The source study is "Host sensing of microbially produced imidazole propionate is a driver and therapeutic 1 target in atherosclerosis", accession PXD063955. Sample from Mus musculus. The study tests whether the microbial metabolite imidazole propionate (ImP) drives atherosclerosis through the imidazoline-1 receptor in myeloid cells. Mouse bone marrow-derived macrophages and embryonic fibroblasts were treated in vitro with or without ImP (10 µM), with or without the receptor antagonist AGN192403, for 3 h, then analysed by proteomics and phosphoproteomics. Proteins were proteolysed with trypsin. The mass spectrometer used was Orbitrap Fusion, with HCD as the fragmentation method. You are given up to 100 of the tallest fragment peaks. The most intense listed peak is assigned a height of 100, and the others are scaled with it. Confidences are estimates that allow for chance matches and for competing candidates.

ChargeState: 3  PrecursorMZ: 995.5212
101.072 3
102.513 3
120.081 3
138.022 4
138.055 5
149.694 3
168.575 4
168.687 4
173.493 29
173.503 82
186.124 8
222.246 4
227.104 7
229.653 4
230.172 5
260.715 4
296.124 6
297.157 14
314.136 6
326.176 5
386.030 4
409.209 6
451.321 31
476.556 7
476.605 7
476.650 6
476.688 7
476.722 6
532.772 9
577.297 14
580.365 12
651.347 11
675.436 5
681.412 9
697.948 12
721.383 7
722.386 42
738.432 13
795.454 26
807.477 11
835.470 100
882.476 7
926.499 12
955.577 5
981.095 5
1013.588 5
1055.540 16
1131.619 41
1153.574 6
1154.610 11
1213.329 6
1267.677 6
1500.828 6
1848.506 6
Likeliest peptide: [+304.2071]-SMQALPAQPESLC[+57.0215]IVEMGGTEK[+304.2071]
Confidence: very high
Formula: C115[13C]14H216N28[15N]4O41S3
Calculated monoisotopic mass: 2983.5314 Da
Protein: Splicing factor 3B subunit 3 (Sf3b3, Q921M3)
Observed mass: 2983.542 Da
Peptide ends: one end was not made by the enzyme
Peak annotations: 101.07 [imm. Q], 227.10 [int. PE], 296.12 [int. PES-H2O], 297.16 [int. PAQ], 314.14 [int. PES], 451.32 [y1], 580.37 [y2], 651.35 [b3], 681.41 [y3], 722.39 [b4], 738.43 [y4], 795.45 [y5], 807.48 [a5], 835.47 [b5], 926.50 [y6], 1055.54 [y7], 1131.62 [b8], 1154.61 [y8]